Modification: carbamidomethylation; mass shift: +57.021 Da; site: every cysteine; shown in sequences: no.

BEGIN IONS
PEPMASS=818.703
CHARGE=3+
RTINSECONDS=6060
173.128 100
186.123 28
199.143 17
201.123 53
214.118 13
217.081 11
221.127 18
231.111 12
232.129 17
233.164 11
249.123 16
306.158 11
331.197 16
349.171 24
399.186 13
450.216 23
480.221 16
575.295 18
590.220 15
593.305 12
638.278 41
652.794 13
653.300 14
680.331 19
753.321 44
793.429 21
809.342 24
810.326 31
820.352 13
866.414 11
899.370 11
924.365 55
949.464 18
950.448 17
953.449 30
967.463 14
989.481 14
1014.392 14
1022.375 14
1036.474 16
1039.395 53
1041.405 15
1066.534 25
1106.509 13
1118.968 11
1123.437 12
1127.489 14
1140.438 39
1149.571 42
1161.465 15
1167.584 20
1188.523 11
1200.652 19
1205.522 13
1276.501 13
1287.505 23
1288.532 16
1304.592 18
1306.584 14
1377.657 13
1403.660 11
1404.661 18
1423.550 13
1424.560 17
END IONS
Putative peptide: TVINDHICLTFTDNGN(deam)GMTSDK
Estimated probability: 0.70
Other contenders: TVINDHICLTFTDN(deam)GNGMTSDK (confidence 0.30)
Same sequence; the site is what is uncertain.
From protein: MORC family CW-type zinc finger protein 3 (MORC3, Q14149)
Residues: 55-76
Species: Homo sapiens
Neutral mass: 2453.087 Da
Peak labels for the first candidate: 349.171 y3 +SDK; 450.216 y4 +T; 638.278 y6 +GM; 810.326 y8 +GN(deam); 924.365 y9 +N; 1039.395 y10 +D; 1140.438 y11 +T; 1287.505 y12 +F; 1127.489 y20++; 201.123 b2 +TV; 680.331 b6; 793.429 b7 +I; 953.449 b8 +C; 1066.534 b9 +L; 1167.584 b10 +T; 1022.375 y10-NH3; 1123.437 y11-NH3; 1118.968 y20-NH3++; 1149.571 b10-H2O; 575.295 b10-H2O++; 173.128 a2; 217.081 internal TD; 221.127 internal TF-CO; 231.111 internal TF-H2O; 249.123 internal TF; 480.221 internal INDH

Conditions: Source species: Homo sapiens. The sample: strain: K562; treatment: none (nuclear proteome); extract: nuclear extract, FASP digest; method: label-free, SAX fractionation; fraction: SAX pH 3. Peptides were produced with trypsin as the protease. Fragmentation was done with HCD.